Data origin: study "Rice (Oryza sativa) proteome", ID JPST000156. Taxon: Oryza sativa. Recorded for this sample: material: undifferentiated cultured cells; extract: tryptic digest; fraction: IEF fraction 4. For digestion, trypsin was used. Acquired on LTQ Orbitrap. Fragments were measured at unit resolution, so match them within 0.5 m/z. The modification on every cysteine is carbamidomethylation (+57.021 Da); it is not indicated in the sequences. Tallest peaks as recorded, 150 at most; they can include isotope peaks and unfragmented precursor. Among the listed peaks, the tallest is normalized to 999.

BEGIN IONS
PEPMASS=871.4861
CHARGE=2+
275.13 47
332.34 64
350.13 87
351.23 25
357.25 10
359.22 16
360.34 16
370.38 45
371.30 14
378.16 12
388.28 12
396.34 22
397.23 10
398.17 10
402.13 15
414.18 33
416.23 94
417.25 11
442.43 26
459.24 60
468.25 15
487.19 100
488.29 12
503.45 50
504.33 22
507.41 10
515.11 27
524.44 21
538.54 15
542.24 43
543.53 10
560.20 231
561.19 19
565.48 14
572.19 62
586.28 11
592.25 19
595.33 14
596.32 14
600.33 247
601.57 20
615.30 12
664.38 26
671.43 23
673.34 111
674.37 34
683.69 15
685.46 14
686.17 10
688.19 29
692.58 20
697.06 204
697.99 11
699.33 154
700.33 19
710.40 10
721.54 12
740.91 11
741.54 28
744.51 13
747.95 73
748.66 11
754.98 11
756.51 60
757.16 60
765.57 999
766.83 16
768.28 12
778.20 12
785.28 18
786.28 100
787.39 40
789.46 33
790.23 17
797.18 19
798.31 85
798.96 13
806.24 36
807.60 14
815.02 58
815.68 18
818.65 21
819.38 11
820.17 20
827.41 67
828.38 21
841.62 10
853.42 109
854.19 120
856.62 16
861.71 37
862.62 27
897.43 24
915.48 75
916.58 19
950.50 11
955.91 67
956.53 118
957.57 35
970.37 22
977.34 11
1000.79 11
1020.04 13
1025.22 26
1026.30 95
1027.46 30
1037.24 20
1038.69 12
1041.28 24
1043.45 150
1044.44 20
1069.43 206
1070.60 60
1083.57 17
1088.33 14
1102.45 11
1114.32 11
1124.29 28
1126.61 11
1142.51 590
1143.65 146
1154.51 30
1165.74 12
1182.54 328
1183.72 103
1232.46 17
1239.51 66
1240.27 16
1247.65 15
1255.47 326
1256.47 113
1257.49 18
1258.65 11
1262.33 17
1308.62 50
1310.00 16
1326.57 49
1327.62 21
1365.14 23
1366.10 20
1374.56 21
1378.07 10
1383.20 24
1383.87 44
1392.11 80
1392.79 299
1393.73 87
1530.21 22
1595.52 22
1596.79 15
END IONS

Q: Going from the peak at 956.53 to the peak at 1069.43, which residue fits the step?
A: Gap 112.90: leucine or isoleucine (L/I), residue mass 113.08.

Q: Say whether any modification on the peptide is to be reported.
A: None to report.

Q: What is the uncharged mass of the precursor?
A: Taking the proton mass 1.00728 off the m/z and then multiplying by 2 gives 1740.958 Da.

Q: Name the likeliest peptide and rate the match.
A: IVHHIVQELLGSGPDK
P(correct): 0.99
Runners-up: -

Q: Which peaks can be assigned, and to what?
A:
- 416.23: y4
- 560.20: y6
- 673.34: y7
- 786.28: y8
- 915.48: y9
- 1043.45: y10
- 1142.51: y11
- 1255.47: y12
- 1392.79: y13
- 697.06: y13^2
- 765.57: y14^2
- 815.02: y15^2
- 350.13: b3
- 487.19: b4
- 600.33: b5
- 699.33: b6
- 827.41: b7
- 956.53: b8
- 1069.43: b9
- 1182.54: b10
- 1239.51: b11
- 1326.57: b12
- 1383.87: b13
- 798.31: b15^2
- 542.24: y6-18
- 897.43: y9-18
- 1026.30: y10-17
- 1374.56: y13-18
- 1308.62: b12-18
- 459.24: a4
- 671.43: a6
- 351.23: b3+i
- 417.25: y4+i
- 488.29: b4+i
- 561.19: y6+i
- 674.37: y7+i
- 700.33: b6+i
- 787.39: y8+i
- 828.38: b7+i
- 916.58: y9+i
- 957.57: b8+i
- 1027.46: y10-17+i
- 1044.44: y10+i
- 1070.60: b9+i
- 1143.65: y11+i
- 1183.72: b10+i
- 1256.47: y12+i
- 1327.62: b12+i
- 1393.73: y13+i

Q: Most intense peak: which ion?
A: m/z 765.57 is y14^2: the last 14 residues (HHIVQELLGSGPDK), charge 2+.

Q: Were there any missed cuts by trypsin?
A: None were missed.

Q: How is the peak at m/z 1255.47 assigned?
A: m/z 1255.47 represents y12, namely the last 12 residues (IVQELLGSGPDK), charge 1+.

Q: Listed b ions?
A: b3, b4, b5, b6, b7, b8, b9, b10, b11, b12, b13 and b15.